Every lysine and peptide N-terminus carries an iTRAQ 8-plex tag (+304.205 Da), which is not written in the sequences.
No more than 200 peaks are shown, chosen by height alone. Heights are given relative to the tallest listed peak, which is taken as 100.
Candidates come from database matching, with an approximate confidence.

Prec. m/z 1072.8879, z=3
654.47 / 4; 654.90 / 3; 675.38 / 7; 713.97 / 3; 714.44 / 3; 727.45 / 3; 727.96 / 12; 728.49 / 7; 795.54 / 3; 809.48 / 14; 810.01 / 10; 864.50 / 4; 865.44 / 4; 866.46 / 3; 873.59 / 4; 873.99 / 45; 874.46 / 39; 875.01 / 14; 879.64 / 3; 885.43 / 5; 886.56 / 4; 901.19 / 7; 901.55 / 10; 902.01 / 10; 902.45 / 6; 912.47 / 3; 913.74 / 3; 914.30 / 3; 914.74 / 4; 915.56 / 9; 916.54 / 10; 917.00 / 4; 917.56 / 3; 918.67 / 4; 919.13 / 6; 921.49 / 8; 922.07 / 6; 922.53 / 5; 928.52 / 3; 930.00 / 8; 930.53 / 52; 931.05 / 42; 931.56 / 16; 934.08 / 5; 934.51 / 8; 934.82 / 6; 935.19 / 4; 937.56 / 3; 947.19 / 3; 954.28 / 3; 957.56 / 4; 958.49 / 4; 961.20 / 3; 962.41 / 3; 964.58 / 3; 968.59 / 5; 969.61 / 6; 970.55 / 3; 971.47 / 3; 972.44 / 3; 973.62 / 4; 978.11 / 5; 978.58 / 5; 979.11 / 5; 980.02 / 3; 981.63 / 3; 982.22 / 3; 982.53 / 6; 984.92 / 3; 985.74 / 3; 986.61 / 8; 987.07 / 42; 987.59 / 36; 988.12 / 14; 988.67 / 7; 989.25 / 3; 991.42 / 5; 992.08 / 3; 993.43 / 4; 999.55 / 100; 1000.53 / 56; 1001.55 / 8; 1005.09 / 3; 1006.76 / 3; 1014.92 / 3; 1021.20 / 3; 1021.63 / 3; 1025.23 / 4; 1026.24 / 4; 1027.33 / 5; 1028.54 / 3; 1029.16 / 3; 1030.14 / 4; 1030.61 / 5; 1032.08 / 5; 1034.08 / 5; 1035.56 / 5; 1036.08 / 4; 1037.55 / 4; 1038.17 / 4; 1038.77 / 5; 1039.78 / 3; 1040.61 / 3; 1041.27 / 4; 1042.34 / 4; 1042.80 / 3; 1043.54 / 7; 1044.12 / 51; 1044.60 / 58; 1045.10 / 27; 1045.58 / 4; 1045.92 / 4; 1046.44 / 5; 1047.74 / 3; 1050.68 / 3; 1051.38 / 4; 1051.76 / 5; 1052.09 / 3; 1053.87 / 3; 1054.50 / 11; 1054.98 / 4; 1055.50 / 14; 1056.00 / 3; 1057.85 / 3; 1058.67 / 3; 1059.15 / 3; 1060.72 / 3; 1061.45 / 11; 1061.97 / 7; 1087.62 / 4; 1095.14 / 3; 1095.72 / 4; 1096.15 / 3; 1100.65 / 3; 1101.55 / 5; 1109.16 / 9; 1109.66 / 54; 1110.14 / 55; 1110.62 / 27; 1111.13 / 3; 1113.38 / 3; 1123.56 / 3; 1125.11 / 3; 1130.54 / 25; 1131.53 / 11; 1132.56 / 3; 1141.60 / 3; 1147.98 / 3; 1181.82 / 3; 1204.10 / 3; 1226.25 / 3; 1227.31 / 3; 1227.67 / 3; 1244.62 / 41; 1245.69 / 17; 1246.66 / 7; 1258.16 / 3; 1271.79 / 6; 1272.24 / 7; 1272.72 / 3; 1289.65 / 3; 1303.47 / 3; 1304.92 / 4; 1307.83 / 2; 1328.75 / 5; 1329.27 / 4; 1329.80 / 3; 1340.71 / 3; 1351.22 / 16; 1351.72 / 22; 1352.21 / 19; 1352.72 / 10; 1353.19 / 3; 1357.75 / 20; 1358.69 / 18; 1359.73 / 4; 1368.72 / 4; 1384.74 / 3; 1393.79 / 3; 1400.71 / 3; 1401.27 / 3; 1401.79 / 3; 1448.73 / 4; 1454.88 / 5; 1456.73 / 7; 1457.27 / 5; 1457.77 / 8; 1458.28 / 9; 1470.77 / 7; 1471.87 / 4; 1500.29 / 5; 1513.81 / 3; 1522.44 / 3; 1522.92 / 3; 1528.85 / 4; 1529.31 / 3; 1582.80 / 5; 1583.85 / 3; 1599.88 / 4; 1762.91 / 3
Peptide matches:
1. KEQQNAFYEILNMPNLNEEQR | 0.99
Formula: C126[13C]14H222N38[15N]2O44S
Calculated monoisotopic mass: 3215.6495 Da
Mass error: -2.4 ppm
Explained intensity: 35%
Bonds covered: 10 of 20
Cleavage: one end was not made by the enzyme
Peaks accounted for: y5 675.38 | b7(2+) 727.96 | b8(2+) 809.48 | b9(2+) 873.99 | b10-H2O(2+) 921.49 | b10(2+) 930.53 | b11(2+) 987.07 | y8 999.55 | y8 M+1 1000.53 | b12(2+) 1044.12 | b13(2+) 1109.66 | y9 1130.54 | y9 M+1 1131.53 | y10 1244.62 | y10 M+1 1245.69 | b6 1307.83 | y11 1357.75 | y11 M+1 1358.69 | b7 1454.88 | b19(2+) 1457.77 | y12 1470.77 | y12 M+1 1471.87 | y14 1762.91

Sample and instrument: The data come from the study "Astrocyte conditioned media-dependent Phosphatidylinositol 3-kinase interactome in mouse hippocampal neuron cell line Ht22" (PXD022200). Organism(s): Mus musculus. Sample conditions: strain: Ht22; material: cells; extract: PI3K p85 immunoprecipitate; mixed channels: astrocyte conditioned media x3, cell-free media x3, blocking-peptide negative control. Proteolysis was carried out with trypsin. Acquisition: CID on Orbitrap Fusion. Low-resolution MS/MS; allow 0.5 m/z on fragment masses.